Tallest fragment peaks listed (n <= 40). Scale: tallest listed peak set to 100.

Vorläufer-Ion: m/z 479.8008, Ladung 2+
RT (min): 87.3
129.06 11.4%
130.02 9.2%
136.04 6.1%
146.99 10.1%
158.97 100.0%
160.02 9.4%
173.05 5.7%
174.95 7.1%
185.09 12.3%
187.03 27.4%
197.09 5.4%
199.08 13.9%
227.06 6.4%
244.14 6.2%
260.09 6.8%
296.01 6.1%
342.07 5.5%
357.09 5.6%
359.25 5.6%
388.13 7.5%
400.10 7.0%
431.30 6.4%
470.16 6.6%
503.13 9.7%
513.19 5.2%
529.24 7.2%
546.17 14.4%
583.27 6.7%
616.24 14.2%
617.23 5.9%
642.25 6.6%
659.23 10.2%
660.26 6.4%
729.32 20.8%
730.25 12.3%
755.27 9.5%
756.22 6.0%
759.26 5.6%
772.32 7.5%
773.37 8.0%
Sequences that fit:
  GTALDIKIK	very high
Formula: C43H79N11O13
Theoretical neutral mass: 957.5859 Da
Precursor mass error: +1.2 ppm
Share of listed intensity explained: 43%
Precursor neutral mass: 957.587 Da
Residues whose order the peaks leave open: G1-T2, D5-I6
Peak identities: b2 158.97, y6 729.32, y5 616.24, y6 M+1 730.25, y1-H2O 129.06, y1 146.99, y3 388.13, y2 260.09, y5 M+1 617.23

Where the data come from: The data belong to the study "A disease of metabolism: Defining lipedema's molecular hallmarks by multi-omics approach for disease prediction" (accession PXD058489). Sampled organism(s): Homo sapiens. Sample details: run type: fraction series; material: subcutaneous adipose tissue; fraction: gel slice 1. Proteins were cut into peptides with trypsin. MS/MS acquired on Orbitrap Fusion Lumos. Fragment masses are of low resolution, good to about 0.5 m/z.